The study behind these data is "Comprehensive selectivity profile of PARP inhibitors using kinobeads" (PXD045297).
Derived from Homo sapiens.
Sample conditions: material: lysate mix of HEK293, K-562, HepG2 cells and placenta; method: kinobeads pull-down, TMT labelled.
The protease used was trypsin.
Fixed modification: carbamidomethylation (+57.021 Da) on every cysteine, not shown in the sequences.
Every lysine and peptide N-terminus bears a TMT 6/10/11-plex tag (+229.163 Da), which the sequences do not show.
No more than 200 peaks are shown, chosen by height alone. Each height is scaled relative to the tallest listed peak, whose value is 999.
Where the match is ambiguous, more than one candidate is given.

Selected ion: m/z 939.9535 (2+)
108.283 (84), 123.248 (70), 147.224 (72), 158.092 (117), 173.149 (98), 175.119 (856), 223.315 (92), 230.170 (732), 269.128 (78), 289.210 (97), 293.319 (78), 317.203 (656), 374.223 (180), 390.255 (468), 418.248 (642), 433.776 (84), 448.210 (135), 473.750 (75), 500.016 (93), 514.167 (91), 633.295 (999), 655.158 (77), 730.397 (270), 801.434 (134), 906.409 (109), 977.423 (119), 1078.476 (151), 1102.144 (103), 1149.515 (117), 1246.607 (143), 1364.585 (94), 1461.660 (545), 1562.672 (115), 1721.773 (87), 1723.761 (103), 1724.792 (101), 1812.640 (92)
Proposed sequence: STPTNATAASDANTGDR (confidence 99%)
Error: +0.3 ppm
From protein: Glycogen synthase kinase-3 beta (GSK3B, P49841)
Organism: Homo sapiens
Measured neutral mass: 1877.892 Da
Order not fixed by the main ion series: T4-N5, A9-D11, A12-N13, T14-D16
Identified fragments:
633.295 y6
175.119 y1
230.170 tag ion
317.203 b1
418.248 b2
1461.660 y15
390.255 a2
730.397 b5
1078.476 y11
1246.607 b11
448.210 y4
801.434 b6
977.423 y10
158.092 y1-NH3
1149.515 y12
906.409 y9
289.210 a1
1364.585 y14